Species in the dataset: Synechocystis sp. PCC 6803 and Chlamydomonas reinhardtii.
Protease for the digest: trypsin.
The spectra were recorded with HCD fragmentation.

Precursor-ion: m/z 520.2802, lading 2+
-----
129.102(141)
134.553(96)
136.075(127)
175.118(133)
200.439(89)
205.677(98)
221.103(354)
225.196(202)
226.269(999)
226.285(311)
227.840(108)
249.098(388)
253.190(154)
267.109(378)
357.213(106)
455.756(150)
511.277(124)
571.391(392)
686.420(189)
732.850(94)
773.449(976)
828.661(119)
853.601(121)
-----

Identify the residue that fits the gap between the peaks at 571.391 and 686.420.
It works out to 115.029, which fits aspartate (D) (residue mass 115.027).

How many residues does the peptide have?
9 residues.

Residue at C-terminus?
Arginine (R)

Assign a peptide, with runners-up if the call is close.
EHSDLLAVR - firm

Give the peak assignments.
{"175.118": "y1", "249.098": "b2-H2O", "267.109": "b2", "455.756": "y8(2+)", "511.277": "precursor-H2O(2+)", "571.391": "y5", "686.420": "y6", "773.449": "y7"}

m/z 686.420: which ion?
The signal at m/z 686.420 corresponds to y6, namely the last 6 residues (DLLAVR), charge 1+.

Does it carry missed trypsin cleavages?
Zero.

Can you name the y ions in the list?
y1, y5, y6, y7 and y8.

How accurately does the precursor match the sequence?
The deviation from the calculated m/z of 520.2802 is 0.0 ppm.